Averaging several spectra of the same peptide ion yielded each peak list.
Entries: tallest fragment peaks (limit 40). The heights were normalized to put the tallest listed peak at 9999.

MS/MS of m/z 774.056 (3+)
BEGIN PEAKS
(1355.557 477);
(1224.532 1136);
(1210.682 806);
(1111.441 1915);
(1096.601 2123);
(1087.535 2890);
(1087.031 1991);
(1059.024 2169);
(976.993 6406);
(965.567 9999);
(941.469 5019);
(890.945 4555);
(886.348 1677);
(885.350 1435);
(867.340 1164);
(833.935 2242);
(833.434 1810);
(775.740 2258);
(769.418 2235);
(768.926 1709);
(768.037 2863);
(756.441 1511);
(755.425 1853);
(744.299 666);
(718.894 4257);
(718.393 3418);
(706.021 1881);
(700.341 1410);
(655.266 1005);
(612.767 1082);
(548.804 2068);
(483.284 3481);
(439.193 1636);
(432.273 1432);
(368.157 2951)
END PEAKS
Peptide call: FGYATDETPELMPLSHVLATK 99%
PTMs: none; Calculated mass: 2319.1457 Da; Explained intensity: 88%
Fragment assignments: 965.57 is y9, 976.99 is y18(2+), 941.47 is y17(2+), 890.95 is y16(2+), 718.89 is y13(2+) 13C, 483.28 is y9(2+), 718.39 is y13(2+), 368.16 is b3, 1087.54 is y20(2+) 13C, 768.04 is p-H2O(3+), 833.94 is y15(2+) 13C, 769.42 is y14(2+) 13C, 1096.60 is y10, 548.80 is y10(2+), 1087.03 is y20(2+), 1111.44 is b10, 706.02 is y19(3+), 755.43 is y7, 833.43 is y15(2+), 768.93 is y14(2+), 439.19 is b4, 756.44 is y7 13C, 885.35 is b8, 432.27 is y4, 867.34 is b8-H2O, 1224.53 is b11, 655.27 is b6, 1355.56 is b12

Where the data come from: Taxonomy: Zea mays. Fragmentation by CID.